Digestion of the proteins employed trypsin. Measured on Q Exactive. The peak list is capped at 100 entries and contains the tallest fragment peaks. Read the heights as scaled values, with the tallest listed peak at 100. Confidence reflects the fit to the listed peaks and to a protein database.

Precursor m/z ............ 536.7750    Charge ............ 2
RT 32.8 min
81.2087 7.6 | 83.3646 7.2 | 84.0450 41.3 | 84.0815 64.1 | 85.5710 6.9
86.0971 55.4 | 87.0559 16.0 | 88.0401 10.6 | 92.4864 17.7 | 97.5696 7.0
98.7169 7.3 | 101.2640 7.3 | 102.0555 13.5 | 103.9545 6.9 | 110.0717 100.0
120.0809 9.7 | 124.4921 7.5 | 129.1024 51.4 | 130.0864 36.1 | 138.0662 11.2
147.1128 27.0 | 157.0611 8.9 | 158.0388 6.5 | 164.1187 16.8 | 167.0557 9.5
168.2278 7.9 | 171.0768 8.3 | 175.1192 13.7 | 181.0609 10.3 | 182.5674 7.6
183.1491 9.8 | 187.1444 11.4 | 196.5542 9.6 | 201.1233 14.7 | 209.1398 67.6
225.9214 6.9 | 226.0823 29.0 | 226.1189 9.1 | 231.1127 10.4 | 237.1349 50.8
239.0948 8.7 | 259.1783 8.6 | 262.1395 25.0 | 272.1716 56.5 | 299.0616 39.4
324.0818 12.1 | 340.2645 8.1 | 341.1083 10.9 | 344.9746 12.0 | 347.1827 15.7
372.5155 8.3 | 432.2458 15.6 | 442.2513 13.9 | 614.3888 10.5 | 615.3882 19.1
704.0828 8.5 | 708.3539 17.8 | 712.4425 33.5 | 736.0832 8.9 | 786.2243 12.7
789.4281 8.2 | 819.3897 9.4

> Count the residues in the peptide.
It has 9 residues.

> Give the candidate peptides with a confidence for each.
HVQFEGLDK
Certainty: confident

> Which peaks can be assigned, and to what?
imm(E-H2O) (84.0450) | imm(K-NH3) (84.0815) | imm(L/I) (86.0971) | imm(D) (88.0401) | imm(E) (102.0555) | imm(H) (110.0717) | imm(F) (120.0809) | y1-H2O (129.1024) | y1-NH3 (130.0864) | y1 (147.1128) | a2 (209.1398) | b2 (237.1349) | y2 (262.1395) | b3-H2O (347.1827) | y4 (432.2458) | y6 (708.3539) | y7-NH3 (819.3897)

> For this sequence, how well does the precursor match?
Error +0.5 ppm vs. calculated m/z 536.7747.

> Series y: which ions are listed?
y1, y2, y4 and y6.